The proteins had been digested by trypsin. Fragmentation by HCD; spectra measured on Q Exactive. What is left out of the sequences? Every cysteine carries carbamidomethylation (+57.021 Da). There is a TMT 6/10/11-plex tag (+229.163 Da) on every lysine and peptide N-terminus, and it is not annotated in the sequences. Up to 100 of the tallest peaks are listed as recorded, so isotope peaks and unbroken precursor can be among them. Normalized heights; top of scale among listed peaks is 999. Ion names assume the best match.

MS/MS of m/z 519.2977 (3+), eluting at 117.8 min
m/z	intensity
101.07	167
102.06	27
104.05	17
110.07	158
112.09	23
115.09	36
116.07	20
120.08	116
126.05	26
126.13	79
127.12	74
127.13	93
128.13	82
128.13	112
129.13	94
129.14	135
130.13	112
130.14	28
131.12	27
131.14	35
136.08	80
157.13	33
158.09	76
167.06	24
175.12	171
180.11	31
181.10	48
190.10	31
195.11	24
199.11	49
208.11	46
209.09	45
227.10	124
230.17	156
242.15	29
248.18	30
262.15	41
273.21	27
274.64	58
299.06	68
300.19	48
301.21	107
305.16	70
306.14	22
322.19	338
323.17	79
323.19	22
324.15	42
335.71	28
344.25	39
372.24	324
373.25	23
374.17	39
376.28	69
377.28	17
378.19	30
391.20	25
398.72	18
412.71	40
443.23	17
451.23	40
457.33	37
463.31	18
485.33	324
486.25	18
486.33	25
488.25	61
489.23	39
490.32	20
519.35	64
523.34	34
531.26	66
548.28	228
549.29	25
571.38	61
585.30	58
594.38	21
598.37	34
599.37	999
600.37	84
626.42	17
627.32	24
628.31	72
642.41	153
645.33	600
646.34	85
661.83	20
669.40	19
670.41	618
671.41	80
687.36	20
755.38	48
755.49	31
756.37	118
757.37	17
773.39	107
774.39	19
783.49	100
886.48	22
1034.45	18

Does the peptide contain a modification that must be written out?
The answer is no.

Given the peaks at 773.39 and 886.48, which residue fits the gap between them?
Observed 113.09, residue mass 113.08, matched to leucine or isoleucine (L/I).

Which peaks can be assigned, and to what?
mz,ion
175.12,y1
322.19,y2
451.23,y3
548.28,y4
274.64,y4++
645.33,y5
323.17,y5++
773.39,y6
886.48,y7
301.21,b1
372.24,b2
485.33,b3
599.37,b4
670.41,b5
783.49,b6
158.09,y1-NH3
305.16,y2-NH3
531.26,y4-NH3
627.32,y5-H2O
628.31,y5-NH3
755.38,y6-H2O
756.37,y6-NH3
378.19,y6-H2O++
273.21,a1
344.25,a2
457.33,a3
571.38,a4
642.41,a5
755.49,a6
195.11,int. PP
199.11,int. PE-CO
209.09,int. PE-H2O
227.10,int. PE
242.15,int. LQ
306.14,int. PPE-H2O
324.15,int. PPE
374.17,int. PEF
101.07,Q immonium
102.06,E immonium
112.09,R-NH3 immonium
120.08,F immonium
230.17,tag ion
126.13,reporter ion
127.12,reporter ion
127.13,reporter ion
128.13,reporter ion
128.13,reporter ion
129.13,reporter ion
129.14,reporter ion
130.13,reporter ion
130.14,reporter ion
131.14,reporter ion
323.19,y2 isotope
373.25,b2 isotope
486.33,b3 isotope
549.29,y4 isotope
600.37,b4 isotope
646.34,y5 isotope
671.41,b5 isotope
757.37,y6-NH3 isotope
774.39,y6 isotope

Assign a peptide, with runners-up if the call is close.
AALNALQPPEFR 99%

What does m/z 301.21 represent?
That peak, m/z 301.21, is b1: the first residue (A), charge 1+.